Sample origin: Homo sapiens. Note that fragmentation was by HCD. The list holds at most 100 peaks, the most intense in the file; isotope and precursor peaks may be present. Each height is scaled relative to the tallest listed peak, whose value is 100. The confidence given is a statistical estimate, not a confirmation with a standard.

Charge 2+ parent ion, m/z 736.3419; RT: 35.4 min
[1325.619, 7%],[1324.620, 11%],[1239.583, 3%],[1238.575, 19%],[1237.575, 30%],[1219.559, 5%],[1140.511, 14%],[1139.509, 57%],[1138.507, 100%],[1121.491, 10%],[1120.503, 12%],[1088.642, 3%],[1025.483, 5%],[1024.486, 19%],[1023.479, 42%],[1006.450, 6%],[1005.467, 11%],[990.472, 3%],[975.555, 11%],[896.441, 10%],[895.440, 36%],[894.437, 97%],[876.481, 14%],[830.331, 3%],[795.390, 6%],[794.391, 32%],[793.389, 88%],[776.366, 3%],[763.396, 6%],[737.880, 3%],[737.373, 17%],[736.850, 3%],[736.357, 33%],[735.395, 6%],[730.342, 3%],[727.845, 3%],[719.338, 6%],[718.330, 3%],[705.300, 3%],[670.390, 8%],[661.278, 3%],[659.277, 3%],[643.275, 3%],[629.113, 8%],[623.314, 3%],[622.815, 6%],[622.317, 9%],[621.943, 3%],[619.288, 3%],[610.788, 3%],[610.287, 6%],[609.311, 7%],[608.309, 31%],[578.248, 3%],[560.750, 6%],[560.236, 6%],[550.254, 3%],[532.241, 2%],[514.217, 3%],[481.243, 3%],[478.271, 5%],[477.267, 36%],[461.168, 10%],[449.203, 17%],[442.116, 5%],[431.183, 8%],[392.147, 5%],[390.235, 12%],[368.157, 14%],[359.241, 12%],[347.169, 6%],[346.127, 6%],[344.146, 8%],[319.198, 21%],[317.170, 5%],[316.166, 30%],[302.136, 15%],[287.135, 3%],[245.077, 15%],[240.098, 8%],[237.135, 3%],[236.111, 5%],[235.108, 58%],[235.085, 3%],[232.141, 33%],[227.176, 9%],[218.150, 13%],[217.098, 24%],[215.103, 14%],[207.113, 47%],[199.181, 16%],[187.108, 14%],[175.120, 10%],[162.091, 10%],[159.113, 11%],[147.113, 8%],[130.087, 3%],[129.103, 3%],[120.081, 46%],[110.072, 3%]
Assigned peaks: y11 1138.507 | y9 894.437 | y8 793.389 | b2 235.108 | y11 isotope 1139.509 | a2 207.113 | Imm-F 120.081 | y10 1023.479 | y9 isotope 895.440 | y5 477.267 | y8 isotope 794.391 | y6 608.309 | y12 1237.575 | b3-H2O 316.166 | b2-H2O 217.098 | y3 319.198 | y10 isotope 1024.486 | y12 isotope 1238.575 | b4 449.203 | DE internal 245.077 | SVD internal 302.136 | y11 2nd isotope 1140.511 | SV internal 187.108 | VD internal 215.103 | y2 218.150 | y4 390.235 | y11-H2O 1120.503 | y10-H2O 1005.467 | SV-CO internal 159.113 | y9 2nd isotope 896.441 | VDE internal 344.146 | y1 147.113 | y6 isotope 609.311 | y8 2nd isotope 795.390 | DET internal 346.127 | y11-H2O(2+) 560.750 | y12-H2O(2+) 610.287 | b5-H2O 560.236 | y7-NH3 719.338 | y10-NH3 1006.450 | y5 isotope 478.271 | y12-H2O 1219.559 | y10 2nd isotope 1025.483 | b3-H2O isotope 317.170 | b2 isotope 236.111 | y12(2+) 619.288 | y8-NH3 776.366 | b6-H2O 661.278 | TGQ internal 287.135 | b5 578.248 | y12-H2O(2+) isotope 610.788 | a5 550.254 | y1-H2O 129.103 | y12 2nd isotope 1239.583 | y1-NH3 130.087
Call: FSVDETGQMSATAK
Match confidence: very high, 99%
Modifications: none; Theoretical neutral mass: 1470.6661 Da; Mass error: +2.2 ppm; Matched intensity: 76%; Neutral mass: 1470.669 Da; Residues the ladder does not order: F1-S2, G7-Q8